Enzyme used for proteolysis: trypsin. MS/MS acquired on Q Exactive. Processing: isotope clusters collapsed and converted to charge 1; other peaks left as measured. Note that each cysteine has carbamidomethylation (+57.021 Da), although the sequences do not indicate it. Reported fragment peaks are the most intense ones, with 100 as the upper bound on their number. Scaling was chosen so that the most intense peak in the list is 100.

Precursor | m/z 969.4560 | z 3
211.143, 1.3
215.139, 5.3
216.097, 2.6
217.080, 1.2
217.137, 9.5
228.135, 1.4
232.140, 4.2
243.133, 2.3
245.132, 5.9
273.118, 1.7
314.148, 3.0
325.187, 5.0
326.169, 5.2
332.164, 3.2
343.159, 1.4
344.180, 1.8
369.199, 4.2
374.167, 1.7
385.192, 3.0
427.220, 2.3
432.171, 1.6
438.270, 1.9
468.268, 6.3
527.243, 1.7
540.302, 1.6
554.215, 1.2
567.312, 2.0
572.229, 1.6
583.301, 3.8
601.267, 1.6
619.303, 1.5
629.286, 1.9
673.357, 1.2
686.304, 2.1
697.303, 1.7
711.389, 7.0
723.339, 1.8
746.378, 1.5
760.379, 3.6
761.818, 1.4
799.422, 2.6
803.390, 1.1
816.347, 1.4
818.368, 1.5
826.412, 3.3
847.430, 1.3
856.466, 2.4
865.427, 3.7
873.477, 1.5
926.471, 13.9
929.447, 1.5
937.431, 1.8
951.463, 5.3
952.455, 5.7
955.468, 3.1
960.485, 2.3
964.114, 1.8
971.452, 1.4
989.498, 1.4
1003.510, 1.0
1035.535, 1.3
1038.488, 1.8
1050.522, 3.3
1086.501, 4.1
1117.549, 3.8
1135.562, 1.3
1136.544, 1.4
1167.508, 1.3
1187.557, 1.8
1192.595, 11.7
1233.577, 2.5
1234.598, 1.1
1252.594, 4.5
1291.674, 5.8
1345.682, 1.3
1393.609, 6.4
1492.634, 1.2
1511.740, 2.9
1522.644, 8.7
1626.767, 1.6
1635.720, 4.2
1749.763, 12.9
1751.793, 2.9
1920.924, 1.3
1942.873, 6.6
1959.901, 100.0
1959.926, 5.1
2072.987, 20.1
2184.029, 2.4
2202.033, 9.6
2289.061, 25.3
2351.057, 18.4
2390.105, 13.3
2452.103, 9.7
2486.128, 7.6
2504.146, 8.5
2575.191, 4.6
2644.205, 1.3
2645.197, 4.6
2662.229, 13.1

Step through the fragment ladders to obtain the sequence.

The precursor at m/z 969.4560, charge 3+, has a neutral mass of 2905.346 Da.

From the C-terminus, the y series, with water plus one proton (19.018) as its origin:
y2 232.140: +213.122 = tentatively G + R, or N + V, order unknown
y3 369.199: +137.059 = H
y4 468.268: +99.069 = V
y5 583.301: +115.033 = D
y6 711.389: +128.088 = K
y7 826.412: +115.023 = D
y8 955.468: +129.056 = E
y9 1086.501: +131.033 = M
y10 1233.577: +147.076 = F
y11 1393.609: +160.032 = C(+57.02)
y12 1522.644: +129.035 = E
y13 1635.720: +113.076 = L/I
y14 1749.763: +114.043 = N
y16 1959.901: +210.138 = tentatively L/I + P, order unknown
y17 2072.987: +113.086 = L/I
y18 2202.033: +129.046 = E
y19 2289.061: +87.028 = S
y20 2390.105: +101.044 = T
y21 2504.146: +114.041 = N
y22 2575.191: +71.045 = A
y23 2662.229: +87.038 = S
Delta mass, final y ion to intact peptide (MH+): 244.12 = tentatively F + P, or L/I + M, order unknown

b ions, from the N-terminus, starting at a proton (1.007):
b2 245.132: +244.125 = tentatively F + P, or L/I + M, order unknown
b3 332.164: +87.032 = S

Combined: (244.125 Da)SANTSEL(210.138 Da)NLECFMEDKDVH(213.122 Da). These steps give only the mass of each gap. L = Leu or Ile.

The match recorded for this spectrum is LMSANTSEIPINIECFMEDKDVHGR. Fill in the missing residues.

244.125 = LM (calculated 244.125)
210.138 = PI (calculated 210.137)
213.122 = GR (calculated 213.123)
The whole peptide comes to 2905.341 Da, against 2905.346 measured.

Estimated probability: 0.99
Fragment matches:
211.143 → internal-IP
215.139 → internal-EI-CO
216.097 → internal-NT
217.080 → internal-SE
217.137 → a2+
228.135 → internal-IN
232.140 → y2+
243.133 → internal-EI
245.132 → b2+
273.118 → internal-SAN
325.187 → internal-PIN
332.164 → b3+
369.199 → y3+
374.167 → internal-SANT
385.192 → b4-H2O+
427.220 → internal-SEIP
432.171 → internal-NTSE
438.270 → internal-IPIN
468.268 → y4+
567.312 → internal-PINIE
583.301 → y5+
601.267 → b6-NH3+
697.303 → y11++
711.389 → y6+
761.818 → y12++
816.347 → b8-H2O+
818.368 → y13++
826.412 → y7+
929.447 → b9-H2O+
955.468 → y8+
971.452 → y16-H2O++
1086.501 → y9+
1233.577 → y10+
1252.594 → y21++
1393.609 → y11+
1522.644 → y12+
1635.720 → y13+
1749.763 → y14+
1942.873 → y16-NH3+
1959.901 → y16+
2072.987 → y17+
2184.029 → y18-H2O+
2202.033 → y18+
2289.061 → y19+
2390.105 → y20+
2486.128 → y21-H2O+
2504.146 → y21+
2575.191 → y22+
2644.205 → y23-H2O+
2645.197 → y23-NH3+
2662.229 → y23+